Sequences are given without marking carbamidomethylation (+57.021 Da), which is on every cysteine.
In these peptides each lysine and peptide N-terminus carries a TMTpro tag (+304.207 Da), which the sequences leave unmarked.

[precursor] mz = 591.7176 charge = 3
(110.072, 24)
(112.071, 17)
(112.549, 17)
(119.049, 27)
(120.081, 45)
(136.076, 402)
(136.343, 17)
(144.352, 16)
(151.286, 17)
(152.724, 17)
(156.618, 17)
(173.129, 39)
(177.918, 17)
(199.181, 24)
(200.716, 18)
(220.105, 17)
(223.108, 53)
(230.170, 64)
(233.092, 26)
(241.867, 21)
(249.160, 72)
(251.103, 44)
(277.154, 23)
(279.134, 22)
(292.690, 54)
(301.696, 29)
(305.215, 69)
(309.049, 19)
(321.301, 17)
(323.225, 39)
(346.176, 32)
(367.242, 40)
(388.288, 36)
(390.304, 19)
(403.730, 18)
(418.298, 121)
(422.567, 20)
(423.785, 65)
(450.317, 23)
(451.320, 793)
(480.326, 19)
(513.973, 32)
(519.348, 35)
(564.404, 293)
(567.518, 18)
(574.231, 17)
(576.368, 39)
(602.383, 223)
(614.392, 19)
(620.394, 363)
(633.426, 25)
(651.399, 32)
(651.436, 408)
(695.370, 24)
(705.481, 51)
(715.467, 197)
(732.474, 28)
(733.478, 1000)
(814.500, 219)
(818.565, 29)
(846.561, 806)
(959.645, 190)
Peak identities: {"y1 +K": 451.320, "y2 +L": 564.404, "y3 +S": 651.436, "y4 +Y": 814.500, "b1 +I": 418.298, "b2 +T": 519.348, "b3 +T": 620.394, "b4 +L": 733.478, "b5 +L": 846.561, "b6 +L": 959.645, "y3-18": 633.426, "b3-18": 602.383, "b4-18": 715.467, "a1": 390.304, "a4": 705.481, "a5": 818.565, "int(YS-28)": 223.108, "int(YS-18)": 233.092, "int(LY-28)": 249.160, "int(YS)": 251.103, "int(LY)": 277.154, "imm(Y)": 136.076, "intact tag": 305.215}
Suggested sequence: ITTLLLYSLK - very strong
Formula: C72[13C]14H147N13[15N]4O21
Precursor mass error: +0.1 ppm
Cleavages seen: 9 of 9
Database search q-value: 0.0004
From protein: Importin-4-like (LOC103058824, A0A9F2RE93)
Precursor neutral mass: 1772.131 Da
Residues the ladder does not order: none

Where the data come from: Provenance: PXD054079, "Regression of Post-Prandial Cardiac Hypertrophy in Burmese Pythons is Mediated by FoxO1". The sample originates from Python bivittatus. Experimental condition: material: heart ventricle tissue; mixed: pooled feeding timepoints (TMT multiplex). Enzyme used for proteolysis: trypsin. Instrument | Q Exactive HF-X. Charge deconvolution was applied to those fragments whose charge was readable.